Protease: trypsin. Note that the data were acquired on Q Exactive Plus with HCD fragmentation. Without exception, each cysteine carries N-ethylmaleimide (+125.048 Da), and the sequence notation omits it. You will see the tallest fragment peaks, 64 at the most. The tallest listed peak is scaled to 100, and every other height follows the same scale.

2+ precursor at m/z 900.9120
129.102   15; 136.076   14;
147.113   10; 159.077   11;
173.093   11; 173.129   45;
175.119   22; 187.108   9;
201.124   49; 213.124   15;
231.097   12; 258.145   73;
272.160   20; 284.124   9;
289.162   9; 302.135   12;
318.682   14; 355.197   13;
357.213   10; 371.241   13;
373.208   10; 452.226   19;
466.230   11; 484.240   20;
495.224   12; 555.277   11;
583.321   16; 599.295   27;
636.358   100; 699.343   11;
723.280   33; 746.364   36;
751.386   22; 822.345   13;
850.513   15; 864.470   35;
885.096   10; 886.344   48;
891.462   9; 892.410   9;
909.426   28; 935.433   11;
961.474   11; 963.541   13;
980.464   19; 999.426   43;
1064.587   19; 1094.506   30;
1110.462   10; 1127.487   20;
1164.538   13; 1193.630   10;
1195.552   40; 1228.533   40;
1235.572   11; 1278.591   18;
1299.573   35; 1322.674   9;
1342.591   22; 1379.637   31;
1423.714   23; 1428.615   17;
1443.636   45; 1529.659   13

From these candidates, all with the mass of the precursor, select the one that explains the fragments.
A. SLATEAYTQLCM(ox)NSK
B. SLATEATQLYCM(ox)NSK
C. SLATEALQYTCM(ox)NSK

Answer: B, SLATEATQLYCM(ox)NSK.

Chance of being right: 0.99
Peak assignments:
| m/z | ion |
|---|---|
| 129.10 | y1-H2O |
| 136.08 | imm Y |
| 147.11 | y1 |
| 173.13 | a2 |
| 201.12 | b2 |
| 272.16 | b3 |
| 284.12 | ATE-H2O internal |
| 302.14 | ATE internal |
| 355.20 | b4-H2O |
| 373.21 | b4 |
| 484.24 | b5-H2O |
| 495.22 | y4 |
| 555.28 | b6-H2O |
| 723.28 | y5 |
| 822.35 | y6-CH4SO |
| 886.34 | y6 |
| 935.43 | y7-CH4SO |
| 999.43 | y7 |
| 1110.46 | y8-NH3 |
| 1127.49 | y8 |
| 1164.54 | y9-CH4SO |
| 1228.53 | y9 |
| 1235.57 | y10-CH4SO |
| 1299.57 | y10 |
| 1428.62 | y11 |
| 1529.66 | y12 |
Probably co-isolated: TGVVTM(ox)TNAYFFYNR, 2+, precursor 900.42. Ions: b2 159.08, y1 175.12, b3 258.15, y2 289.16, b4 357.21, y3 452.23, y4 599.30, y5 746.36, y6 909.43, y7 980.46, y8 1094.51, y9 1195.55, y10 1342.59, y11 1443.64